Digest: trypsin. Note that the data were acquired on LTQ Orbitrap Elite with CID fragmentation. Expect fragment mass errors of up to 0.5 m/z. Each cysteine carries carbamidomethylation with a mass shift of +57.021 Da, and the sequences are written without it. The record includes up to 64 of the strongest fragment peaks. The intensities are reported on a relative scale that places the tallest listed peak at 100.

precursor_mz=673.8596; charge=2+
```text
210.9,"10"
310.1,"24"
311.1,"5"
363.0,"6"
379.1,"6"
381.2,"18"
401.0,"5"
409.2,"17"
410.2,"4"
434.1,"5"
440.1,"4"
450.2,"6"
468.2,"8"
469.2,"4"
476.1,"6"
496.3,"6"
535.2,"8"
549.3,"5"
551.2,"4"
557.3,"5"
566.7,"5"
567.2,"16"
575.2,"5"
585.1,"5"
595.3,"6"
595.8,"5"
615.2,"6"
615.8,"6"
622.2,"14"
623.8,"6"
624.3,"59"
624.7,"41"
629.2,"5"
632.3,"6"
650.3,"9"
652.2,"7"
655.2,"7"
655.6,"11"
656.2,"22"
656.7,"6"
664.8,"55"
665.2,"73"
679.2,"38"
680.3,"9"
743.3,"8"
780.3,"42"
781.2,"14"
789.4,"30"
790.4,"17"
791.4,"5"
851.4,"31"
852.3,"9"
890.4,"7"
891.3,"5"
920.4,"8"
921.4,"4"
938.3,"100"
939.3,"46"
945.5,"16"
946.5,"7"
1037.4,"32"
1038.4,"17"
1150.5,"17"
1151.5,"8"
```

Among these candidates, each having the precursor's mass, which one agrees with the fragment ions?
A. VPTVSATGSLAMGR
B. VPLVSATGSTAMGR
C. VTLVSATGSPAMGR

VPLVSATGSTAMGR, listed as B.

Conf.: 0.99
Explained peaks:
363.0  y3
434.1  y4
535.2  y5
622.2  y6
679.2  y7
780.3  y8
851.4  y9
938.3  y10
1037.4  y11
1150.5  y12
624.3  y13^2
310.1  b3
409.2  b4
496.3  b5
567.2  b6
920.4  y10-H2O
549.3  b6-H2O
650.3  b7-H2O
381.2  a4
468.2  a5
665.2  precursor-H2O^2
410.2  b4 13C
680.3  y7 13C
781.2  y8 13C
852.3  y9 13C
939.3  y10 13C
1038.4  y11 13C
1151.5  y12 13C